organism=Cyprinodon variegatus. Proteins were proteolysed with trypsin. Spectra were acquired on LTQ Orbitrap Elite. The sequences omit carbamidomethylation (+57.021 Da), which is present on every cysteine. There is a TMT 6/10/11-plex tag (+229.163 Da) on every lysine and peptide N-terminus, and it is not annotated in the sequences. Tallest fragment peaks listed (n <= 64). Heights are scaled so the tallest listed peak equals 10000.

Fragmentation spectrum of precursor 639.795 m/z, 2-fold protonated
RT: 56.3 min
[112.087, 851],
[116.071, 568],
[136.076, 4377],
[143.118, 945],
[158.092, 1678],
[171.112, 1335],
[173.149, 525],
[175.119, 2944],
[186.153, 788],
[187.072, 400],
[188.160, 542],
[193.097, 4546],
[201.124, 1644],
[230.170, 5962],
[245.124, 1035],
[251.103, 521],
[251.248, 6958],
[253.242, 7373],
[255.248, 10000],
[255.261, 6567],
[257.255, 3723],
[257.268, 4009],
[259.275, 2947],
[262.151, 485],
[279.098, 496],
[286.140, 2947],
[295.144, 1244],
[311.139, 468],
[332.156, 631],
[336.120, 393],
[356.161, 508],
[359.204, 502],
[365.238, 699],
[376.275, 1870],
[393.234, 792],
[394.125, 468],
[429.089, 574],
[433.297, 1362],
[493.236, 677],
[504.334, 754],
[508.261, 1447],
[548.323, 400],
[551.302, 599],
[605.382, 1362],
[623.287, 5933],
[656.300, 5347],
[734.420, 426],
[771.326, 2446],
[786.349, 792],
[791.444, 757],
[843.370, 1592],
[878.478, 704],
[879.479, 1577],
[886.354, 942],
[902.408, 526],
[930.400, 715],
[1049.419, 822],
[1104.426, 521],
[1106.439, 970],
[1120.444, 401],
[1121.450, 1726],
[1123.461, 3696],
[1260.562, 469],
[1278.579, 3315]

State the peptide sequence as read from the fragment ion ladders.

The uncharged mass of the precursor at m/z 639.795 (2+) is 1277.575 Da.

Reading the y ions from the C-terminus, with water plus a proton (19.018) as the start:
y1 175.119: +156.101 = R
y2 262.151: +87.032 = S
y 493.236: +231.085 = a gap that may be A + C(+57.02) (this step gives no order)
y 656.300: +163.064 = Y
y 771.326: +115.026 = D
y 886.354: +115.028 = D
Delta mass, final y ion to intact peptide (MH+): 392.23 = Y with the terminal +229.16

b ions in order from the N-terminus, measured from a proton (1.007):
b1 393.234: +392.227 = Y with the terminal +229.16
b2 508.261: +115.027 = D
b3 623.287: +115.026 = D
b4 786.349: +163.062 = Y
b5 843.370: +57.021 = G
b6 930.400: +87.030 = S
Taking water and the last b ion from MH+ leaves 330.17 = a gap, left open

Between the cleavages of b 930.400 and y 262.151, by the precursor mass: 87.04 = S

Record: peptide YDDYGSSSR, matched; mass 1277.573 Da, calculated.

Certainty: confident
What each peak is: 112.087 = immonium R-17 | 136.076 = immonium Y | 158.092 = y1-17 | 175.119 = y1 | 230.170 = whole tag | 245.124 = y2-17 | 262.151 = y2 | 332.156 = y3-17 | 336.120 = int. DYG | 365.238 = a1 | 393.234 = b1 | 394.125 = int. DDY | 493.236 = y5 | 508.261 = b2 | 623.287 = b3 | 656.300 = y6 | 771.326 = y7 | 786.349 = b4 | 843.370 = b5 | 886.354 = y8 | 902.408 = a6 | 930.400 = b6 | 1278.579 = parent